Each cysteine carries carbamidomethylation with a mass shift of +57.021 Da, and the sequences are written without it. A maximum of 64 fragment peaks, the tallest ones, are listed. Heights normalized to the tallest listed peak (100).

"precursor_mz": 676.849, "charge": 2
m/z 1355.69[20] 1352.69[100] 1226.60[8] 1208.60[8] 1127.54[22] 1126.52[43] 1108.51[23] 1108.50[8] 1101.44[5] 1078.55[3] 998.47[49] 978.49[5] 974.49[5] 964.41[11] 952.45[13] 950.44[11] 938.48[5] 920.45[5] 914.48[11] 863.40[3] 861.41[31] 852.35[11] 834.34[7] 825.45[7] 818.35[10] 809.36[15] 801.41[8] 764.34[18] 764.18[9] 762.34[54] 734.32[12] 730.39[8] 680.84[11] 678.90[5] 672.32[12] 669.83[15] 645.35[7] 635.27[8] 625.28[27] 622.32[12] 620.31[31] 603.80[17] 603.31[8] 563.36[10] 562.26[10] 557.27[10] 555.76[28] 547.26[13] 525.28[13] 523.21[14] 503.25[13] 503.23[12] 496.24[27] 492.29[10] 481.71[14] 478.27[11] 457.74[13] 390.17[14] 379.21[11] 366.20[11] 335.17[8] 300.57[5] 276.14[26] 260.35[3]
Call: LLQHVHEGYEK, 99%
PTMs: none | Backbone bonds with an ion: 9 of 10 | Measured neutral mass: 1351.683 Da | Cleavage: one end was not made by the enzyme
Interpreted peaks:
- 457.74: b8^2
- 492.29: b4
- 496.24: y4
- 603.80: b10^2
- 620.31: y10^2
- 625.28: y5
- 762.34: y6
- 861.41: y7
- 914.48: b8
- 998.47: y8
- 1108.51: y9-18
- 1126.52: y9
- 1352.69: parent

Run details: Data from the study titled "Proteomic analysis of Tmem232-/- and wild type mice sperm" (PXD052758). Sampled organism(s): Mus musculus. Conditions of this sample: material: sperm from caudal epididymis; time: 8 weeks old; multiplexed genotypes: Tmem232 knockout and wild type. Digestion: trypsin. The mass spectrometer was timsTOF Pro. Fragment m/z values are singly charged equivalents where a charge could be assigned, and as recorded otherwise.